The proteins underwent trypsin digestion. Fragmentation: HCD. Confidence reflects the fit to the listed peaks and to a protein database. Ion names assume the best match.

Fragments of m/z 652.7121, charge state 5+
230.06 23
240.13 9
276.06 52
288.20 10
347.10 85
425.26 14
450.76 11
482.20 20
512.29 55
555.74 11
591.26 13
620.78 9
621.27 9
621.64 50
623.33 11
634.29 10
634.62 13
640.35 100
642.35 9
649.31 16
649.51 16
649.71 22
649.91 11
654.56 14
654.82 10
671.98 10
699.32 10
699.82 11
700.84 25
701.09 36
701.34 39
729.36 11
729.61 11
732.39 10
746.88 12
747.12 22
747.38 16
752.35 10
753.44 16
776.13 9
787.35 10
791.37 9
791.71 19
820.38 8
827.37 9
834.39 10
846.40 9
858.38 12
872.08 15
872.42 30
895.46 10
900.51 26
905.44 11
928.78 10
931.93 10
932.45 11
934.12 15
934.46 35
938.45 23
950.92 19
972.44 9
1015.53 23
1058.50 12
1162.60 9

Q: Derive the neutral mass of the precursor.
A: 3258.524 Da = 5 × (m/z − 1.00728).

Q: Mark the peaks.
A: 288.20 y2 +IR, 425.26 y3 +H, 512.29 y4 +S, 640.35 y5 +Q, 753.44 y6 +I, 900.51 y7 +F, 450.76 y7++, 1015.53 y8 +D, 1162.60 y9 +F, 621.64 y14+++, 791.37 y18+++, 834.39 y19+++ +E, 872.08 y20+++ +L, 934.12 y22+++ +SV, 276.06 b2 +C[+57.0215]D, 347.10 b3 +A, 699.32 b12++, 787.35 b19+++, 623.33 y5-NH3, 649.31 p-NH3^5, 649.51 p-NH3^5 M+1, 649.71 p-NH3^5 M+2, 649.91 p-NH3^5 M+3, 699.82 b12++ M+1, 872.42 y20+++ M+1, 934.46 y22+++ M+1

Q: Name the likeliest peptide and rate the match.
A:
- C[+57.0215]DAISVLEKEHDYRDEHFDFIQSHIR	high

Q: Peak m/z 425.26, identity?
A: The peak at m/z 425.26 belongs to y3, i.e. the last 3 residues (HIR), charge 1+.

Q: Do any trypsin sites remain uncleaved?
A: Cleavage did not occur after K9 and R14; the total is 2.

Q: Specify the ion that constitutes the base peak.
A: The signal at m/z 640.35 corresponds to y5, namely the last 5 residues (QSHIR), charge 1+.